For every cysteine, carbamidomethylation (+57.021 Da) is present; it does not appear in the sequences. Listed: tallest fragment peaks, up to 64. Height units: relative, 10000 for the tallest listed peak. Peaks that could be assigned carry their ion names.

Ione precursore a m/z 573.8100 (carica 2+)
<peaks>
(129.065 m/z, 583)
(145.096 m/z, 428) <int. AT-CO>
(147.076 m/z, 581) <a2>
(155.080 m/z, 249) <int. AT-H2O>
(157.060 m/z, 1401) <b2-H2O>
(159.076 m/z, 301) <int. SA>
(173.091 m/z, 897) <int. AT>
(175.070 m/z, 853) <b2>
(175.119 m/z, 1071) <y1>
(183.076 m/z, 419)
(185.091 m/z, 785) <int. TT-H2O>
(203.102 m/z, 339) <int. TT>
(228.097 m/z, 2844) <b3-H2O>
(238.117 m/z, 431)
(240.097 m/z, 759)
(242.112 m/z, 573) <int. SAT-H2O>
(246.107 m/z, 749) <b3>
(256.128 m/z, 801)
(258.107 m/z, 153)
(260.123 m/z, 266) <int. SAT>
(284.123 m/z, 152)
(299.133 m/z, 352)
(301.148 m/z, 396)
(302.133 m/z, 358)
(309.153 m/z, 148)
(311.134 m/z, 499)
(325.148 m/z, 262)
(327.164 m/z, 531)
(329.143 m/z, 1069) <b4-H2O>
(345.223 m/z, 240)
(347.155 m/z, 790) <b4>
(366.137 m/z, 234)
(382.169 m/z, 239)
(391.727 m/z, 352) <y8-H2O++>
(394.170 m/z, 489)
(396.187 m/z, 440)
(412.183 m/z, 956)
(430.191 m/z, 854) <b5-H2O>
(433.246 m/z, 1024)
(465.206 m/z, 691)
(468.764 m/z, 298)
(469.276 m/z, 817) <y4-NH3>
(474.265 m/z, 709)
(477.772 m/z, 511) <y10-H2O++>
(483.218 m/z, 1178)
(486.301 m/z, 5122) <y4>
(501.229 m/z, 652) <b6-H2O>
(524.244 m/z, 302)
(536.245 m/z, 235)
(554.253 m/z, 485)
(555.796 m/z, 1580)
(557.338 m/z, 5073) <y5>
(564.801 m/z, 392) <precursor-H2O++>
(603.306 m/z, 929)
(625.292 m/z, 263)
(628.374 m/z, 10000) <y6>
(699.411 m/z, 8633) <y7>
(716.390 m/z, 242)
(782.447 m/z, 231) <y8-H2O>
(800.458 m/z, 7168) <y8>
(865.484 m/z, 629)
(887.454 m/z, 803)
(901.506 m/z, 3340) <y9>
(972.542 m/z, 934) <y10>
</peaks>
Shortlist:
* SSATTAAAPTLR (secure)
Molecular formula: C47H83N15O18
Explained intensity: 76%
Taxon: Homo sapiens

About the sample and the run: The biological material was derived from Homo sapiens. Fragmented by HCD.